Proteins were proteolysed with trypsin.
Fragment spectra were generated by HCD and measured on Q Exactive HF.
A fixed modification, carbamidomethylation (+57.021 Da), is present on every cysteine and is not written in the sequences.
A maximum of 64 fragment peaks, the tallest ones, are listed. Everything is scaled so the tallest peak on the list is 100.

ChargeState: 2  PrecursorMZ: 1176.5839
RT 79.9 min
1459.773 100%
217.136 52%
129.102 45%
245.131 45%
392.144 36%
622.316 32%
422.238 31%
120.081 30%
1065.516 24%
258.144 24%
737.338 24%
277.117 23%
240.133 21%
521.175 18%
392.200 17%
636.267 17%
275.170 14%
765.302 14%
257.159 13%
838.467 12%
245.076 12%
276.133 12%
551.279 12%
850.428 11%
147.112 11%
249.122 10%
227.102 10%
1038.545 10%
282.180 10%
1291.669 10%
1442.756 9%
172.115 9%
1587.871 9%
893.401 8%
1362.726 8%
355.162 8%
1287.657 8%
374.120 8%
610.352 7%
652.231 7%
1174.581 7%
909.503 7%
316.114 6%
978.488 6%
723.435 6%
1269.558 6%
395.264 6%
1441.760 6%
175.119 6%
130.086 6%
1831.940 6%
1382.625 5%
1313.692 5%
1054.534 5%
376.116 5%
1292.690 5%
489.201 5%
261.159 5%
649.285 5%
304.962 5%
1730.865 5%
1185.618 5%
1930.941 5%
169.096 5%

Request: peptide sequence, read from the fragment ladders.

The neutral mass is 2351.153 Da for the 2+ precursor at m/z 1176.5839.

From the C-terminus, the y series, with water plus one proton (19.018) as its origin:
y1 147.112: +128.094 = K
y2 275.170: +128.058 = Q
y3 422.238: +147.068 = F
y4 551.279: +129.041 = E
y5 622.316: +71.037 = A
y6 737.338: +115.022 = D
y7 850.428: +113.090 = L/I
y8 978.488: +128.060 = Q
y9 1065.516: +87.028 = S
y11 1291.669: +226.153 = possibly L/I + L/I
y13 1459.773: +168.104 = a gap that fits A + P (order open)
y14 1587.871: +128.098 = K
y16 1831.940: +244.069 = a gap that fits D + E, or M(+15.99) + P (order open)
Final y -> MH+: 520.22 = residues not identified by this step

b series from the N-terminal end, starting value H+ (1.007):
b2 245.131: +244.124 = a gap that fits F + P, or L/I + M (order open)
b3 392.200: +147.069 = F
b5 636.267: +244.067 = a gap that fits D + E (order open)
b6 765.302: +129.035 = E
b7 893.401: +128.099 = K
b? 1174.581: +281.180 = residues not identified by this step
b? 1287.657: +113.076 = L/I
b? 1730.865: +443.208 = residues not identified by this step
b? 1930.941: +200.076 = a gap that fits A + E (order open)
Remaining mass between the last b ion and MH+ - H2O: 403.21 = residues not identified by this step

b 392.200 plus y 1831.940 differs from the neutral mass plus two protons by 129.03 = E
b 636.267 plus y 1831.940 differs from the neutral mass plus two protons by 115.04 = D
b 1174.581 plus y 1291.669 differs from the neutral mass plus two protons by 113.08 = L/I

These steps get as far as [gap 244.124]FEDEK[gap 168.104]LLSQLDAEFQK, leaving the gaps open. Mass does not tell L from I, so L stands for either.

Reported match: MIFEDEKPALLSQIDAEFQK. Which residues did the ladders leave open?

244.124: MI, 244.125 by calculation
168.104: PA, 168.090 by calculation
Calculated mass 2351.172 Da; observed 2351.153 Da.

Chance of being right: 0.99
Assignments: {"1459.773": "y13+", "217.136": "a2+", "129.102": "y1-H2O+", "245.131": "b2+", "392.144": "internal FED", "622.316": "y5+", "422.238": "y3+", "120.081": "imm. F", "1065.516": "y9+", "258.144": "y2-NH3+", "737.338": "y6+", "277.117": "internal FE", "392.200": "b3+", "636.267": "b5+", "275.170": "y2+", "765.302": "b6+", "257.159": "y2-H2O+", "245.076": "internal ED", "276.133": "internal FQ", "551.279": "y4+", "850.428": "y7+", "147.112": "y1+", "249.122": "internal FE-CO", "282.180": "internal PAL", "1291.669": "y11+", "1442.756": "y13-NH3+", "1587.871": "y14+", "893.401": "b7+", "1362.726": "y12+", "1287.657": "b11+", "374.120": "internal EDE", "610.352": "internal PALLSQ", "1174.581": "b10+", "316.114": "internal DAE", "978.488": "y8+", "395.264": "internal PALL", "1441.760": "y13-H2O+", "130.086": "y1-NH3+", "1831.940": "y16+", "1054.534": "y18++", "261.159": "internal IF", "1730.865": "b15+", "1930.941": "b17+", "169.096": "internal PA"}